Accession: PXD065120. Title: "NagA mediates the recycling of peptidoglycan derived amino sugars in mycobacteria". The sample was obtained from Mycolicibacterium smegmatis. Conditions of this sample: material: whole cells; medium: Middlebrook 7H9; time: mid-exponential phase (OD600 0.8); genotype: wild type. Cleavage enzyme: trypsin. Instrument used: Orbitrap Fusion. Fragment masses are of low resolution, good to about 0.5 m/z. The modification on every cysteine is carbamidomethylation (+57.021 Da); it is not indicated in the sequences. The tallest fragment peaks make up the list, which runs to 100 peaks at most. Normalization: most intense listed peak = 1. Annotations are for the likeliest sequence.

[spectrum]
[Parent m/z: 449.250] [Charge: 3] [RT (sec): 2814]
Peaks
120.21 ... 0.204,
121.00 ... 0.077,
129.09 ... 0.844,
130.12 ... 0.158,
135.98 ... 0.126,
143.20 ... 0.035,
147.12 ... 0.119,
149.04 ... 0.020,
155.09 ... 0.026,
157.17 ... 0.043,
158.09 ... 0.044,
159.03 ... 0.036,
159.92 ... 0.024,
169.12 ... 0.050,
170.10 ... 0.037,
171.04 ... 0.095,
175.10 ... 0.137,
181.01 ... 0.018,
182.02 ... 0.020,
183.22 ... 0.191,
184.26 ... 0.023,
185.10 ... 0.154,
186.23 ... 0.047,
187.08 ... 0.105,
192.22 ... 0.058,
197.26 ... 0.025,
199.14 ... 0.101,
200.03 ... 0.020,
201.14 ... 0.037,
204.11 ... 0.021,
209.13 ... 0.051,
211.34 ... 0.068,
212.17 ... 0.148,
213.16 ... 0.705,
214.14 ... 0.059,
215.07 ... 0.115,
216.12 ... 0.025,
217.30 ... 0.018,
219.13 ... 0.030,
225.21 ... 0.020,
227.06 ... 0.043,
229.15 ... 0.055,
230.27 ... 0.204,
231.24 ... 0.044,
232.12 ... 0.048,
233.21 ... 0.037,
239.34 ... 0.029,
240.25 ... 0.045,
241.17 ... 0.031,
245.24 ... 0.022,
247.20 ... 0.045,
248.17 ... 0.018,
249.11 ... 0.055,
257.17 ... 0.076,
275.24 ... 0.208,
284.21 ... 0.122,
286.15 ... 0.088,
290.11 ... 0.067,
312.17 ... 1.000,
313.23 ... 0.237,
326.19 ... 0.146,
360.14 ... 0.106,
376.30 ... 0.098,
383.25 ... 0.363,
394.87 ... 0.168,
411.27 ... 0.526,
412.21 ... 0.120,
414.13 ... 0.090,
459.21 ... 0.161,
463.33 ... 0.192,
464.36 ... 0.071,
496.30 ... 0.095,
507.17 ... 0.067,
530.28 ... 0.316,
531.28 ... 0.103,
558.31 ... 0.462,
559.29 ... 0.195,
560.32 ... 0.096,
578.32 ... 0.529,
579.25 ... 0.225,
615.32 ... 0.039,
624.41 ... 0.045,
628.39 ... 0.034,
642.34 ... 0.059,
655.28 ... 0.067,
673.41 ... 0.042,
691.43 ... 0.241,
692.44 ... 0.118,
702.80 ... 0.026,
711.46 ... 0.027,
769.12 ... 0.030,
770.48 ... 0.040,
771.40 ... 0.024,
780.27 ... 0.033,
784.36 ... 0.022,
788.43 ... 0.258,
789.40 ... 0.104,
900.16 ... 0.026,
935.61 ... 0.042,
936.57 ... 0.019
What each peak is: 147.12 (y1); 275.24 (y2); 376.30 (y3); 463.33 (y4); 578.32 (y5); 691.43 (y6); 788.43 (y7); 394.87 (y7^2); 935.61 (y8); 213.16 (b2); 312.17 (b3); 411.27 (b4); 558.31 (b5); 655.28 (b6); 129.09 (y1-H2O); 185.10 (a2); 284.21 (a3); 383.25 (a4); 530.28 (a5); 120.21 (imm F); 412.21 (b4 13C); 464.36 (y4 13C); 559.29 (b5 13C); 579.25 (y5 13C); 692.44 (y6 13C); 789.40 (y7 13C); 936.57 (y8 13C)
Best hit: PDVVFPLDSTKK
Confidence: 99%
Next best: none found
Modifications: none
Theoretical neutral mass: 1344.7289 Da
Matched intensity: 62%
Cleavages seen: 10 of 11
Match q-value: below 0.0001
Taxon: Mycolicibacterium smegmatis
Observed mass: 1344.728 Da
Order not shown by the fragments: P1-D2